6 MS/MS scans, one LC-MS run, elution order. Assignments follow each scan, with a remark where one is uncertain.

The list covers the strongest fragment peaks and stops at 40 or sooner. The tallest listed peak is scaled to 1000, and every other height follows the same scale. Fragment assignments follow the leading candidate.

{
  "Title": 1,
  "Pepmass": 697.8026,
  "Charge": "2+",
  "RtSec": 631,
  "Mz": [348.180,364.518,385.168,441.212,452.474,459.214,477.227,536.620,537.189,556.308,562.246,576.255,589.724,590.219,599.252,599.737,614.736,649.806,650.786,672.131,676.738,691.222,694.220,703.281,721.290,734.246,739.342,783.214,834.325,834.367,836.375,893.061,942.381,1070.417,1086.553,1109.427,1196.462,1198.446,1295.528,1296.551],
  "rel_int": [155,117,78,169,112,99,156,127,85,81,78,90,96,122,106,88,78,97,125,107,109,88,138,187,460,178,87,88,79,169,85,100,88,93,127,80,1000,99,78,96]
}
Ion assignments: 348.18 -> y3; 477.23 -> y4; 721.29 -> y6; 834.37 -> y7; 1109.43 -> y9; 1196.46 -> y10; 1295.53 -> y11; 459.21 -> y4-H2O; 703.28 -> y6-H2O; 589.72 -> y10-H2O²⁺; 590.22 -> y10-NH3²⁺
Sequence: VVSDC[+57.0215]LEDESNK - fairly confident
Calculated monoisotopic mass: 1393.6031 Da
Precursor mass error: -8.9 ppm
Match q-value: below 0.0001

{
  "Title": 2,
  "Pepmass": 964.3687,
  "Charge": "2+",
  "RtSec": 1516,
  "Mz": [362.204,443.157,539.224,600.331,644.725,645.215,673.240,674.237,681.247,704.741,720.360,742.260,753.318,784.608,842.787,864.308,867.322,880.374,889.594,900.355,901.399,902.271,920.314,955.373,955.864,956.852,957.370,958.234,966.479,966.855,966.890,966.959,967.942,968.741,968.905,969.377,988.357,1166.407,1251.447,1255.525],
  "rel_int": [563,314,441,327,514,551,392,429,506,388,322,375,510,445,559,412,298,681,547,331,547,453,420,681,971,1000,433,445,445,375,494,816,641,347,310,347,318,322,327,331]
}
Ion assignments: no ion series assigned
Sequence: no reliable match

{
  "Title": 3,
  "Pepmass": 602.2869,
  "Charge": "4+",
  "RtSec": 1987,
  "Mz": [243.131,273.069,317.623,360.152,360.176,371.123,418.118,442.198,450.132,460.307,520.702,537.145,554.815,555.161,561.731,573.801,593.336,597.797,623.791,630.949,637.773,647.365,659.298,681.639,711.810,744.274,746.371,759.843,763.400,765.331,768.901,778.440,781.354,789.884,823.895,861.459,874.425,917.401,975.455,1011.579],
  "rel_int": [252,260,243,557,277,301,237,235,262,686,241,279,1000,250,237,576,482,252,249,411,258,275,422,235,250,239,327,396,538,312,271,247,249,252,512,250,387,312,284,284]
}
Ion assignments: 647.37 -> y6; 861.46 -> y8; 759.84 -> y13²⁺; 823.90 -> y14²⁺; 874.43 -> y15²⁺; 360.15 -> b3; 659.30 -> b6
Sequence: PFDVEATKEEDFHVDQATTVK - fairly confident
Calculated monoisotopic mass: 2405.1387 Da
Precursor mass error: -8.4 ppm
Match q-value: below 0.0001

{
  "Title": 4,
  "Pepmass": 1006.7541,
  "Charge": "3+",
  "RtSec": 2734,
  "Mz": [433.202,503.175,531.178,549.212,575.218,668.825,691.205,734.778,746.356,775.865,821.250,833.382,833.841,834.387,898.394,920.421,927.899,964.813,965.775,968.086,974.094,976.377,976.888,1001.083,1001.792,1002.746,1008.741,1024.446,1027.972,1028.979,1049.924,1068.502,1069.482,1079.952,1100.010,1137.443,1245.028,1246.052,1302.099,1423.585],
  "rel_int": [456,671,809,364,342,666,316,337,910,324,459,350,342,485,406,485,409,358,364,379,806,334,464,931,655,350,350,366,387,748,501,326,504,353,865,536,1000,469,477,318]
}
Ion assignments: 746.36 -> y6; 833.38 -> y7; 920.42 -> y8; 775.87 -> y14²⁺; 1027.97 -> y19²⁺; 1100.01 -> y21²⁺; 531.18 -> b4; 691.21 -> b5; 734.78 -> b13²⁺; 976.38 -> b18²⁺; 1049.92 -> b19²⁺; 974.09 -> parent-H3PO4³⁺; 1001.08 -> parent-NH3³⁺
Sequence: SSY[+79.9663]LC[+57.0215]ESGPQAHATDPGIFSSPVC[+57.0215]TNR - tentative; or S[+79.9663]SYLC[+57.0215]ESGPQAHATDPGIFSSPVC[+57.0215]TNR - doubtful; or SS[+79.9663]YLC[+57.0215]ESGPQAHATDPGIFSSPVC[+57.0215]TNR - doubtful

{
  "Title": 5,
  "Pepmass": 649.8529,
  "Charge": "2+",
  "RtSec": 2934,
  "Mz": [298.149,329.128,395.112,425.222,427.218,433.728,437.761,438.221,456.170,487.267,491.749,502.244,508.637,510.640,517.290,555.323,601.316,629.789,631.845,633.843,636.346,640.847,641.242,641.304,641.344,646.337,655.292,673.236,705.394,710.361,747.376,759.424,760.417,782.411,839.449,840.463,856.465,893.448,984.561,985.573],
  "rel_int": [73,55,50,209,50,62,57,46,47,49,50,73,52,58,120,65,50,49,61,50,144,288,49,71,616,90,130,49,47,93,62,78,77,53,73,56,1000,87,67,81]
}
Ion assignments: 517.29 -> y4; 646.34 -> y5; 759.42 -> y6; 856.47 -> y7; 984.56 -> y8; 782.41 -> b6; 839.45 -> y7-NH3; 425.22 -> b3-H2O; 636.35 -> b5-NH3; 893.45 -> b7-H2O; 640.85 -> parent-H2O²⁺; 641.34 -> parent-NH3²⁺; 710.36 -> PIEELQ internal; 985.57 -> y8 iso1
Sequence: QWKPIEELQK - confident
Calculated monoisotopic mass: 1297.7030 Da
Precursor mass error: -9.1 ppm
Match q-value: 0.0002

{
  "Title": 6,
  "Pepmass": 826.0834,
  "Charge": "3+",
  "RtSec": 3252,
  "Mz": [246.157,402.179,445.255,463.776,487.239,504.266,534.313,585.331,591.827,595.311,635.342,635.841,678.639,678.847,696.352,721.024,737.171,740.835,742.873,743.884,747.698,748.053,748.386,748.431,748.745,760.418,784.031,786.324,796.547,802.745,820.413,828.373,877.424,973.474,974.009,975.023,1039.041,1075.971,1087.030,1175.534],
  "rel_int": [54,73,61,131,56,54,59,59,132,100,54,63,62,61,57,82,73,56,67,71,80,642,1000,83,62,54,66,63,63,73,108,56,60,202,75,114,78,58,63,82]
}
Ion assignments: 504.27 -> y4; 973.47 -> y9; 487.24 -> y9²⁺; 1175.53 -> y11; 742.87 -> y14²⁺; 974.01 -> y18²⁺; 748.05 -> y21³⁺; 820.41 -> parent-NH3³⁺; 748.39 -> y21³⁺ iso1
Sequence: AYS[-18.0106]PELIVHPVLDSPSAVDEVEK - doubtful; or AYSPE[-18.0106]LIVHPVLDSPSAVDEVEK - doubtful

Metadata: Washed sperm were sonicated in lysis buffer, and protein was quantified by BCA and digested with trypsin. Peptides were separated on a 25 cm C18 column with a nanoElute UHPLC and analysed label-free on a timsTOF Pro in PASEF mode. Sample conditions: organism: Macaca fascicularis; material: sperm. Digestion enzyme: trypsin. The experiment used timsTOF Pro as its mass spectrometer.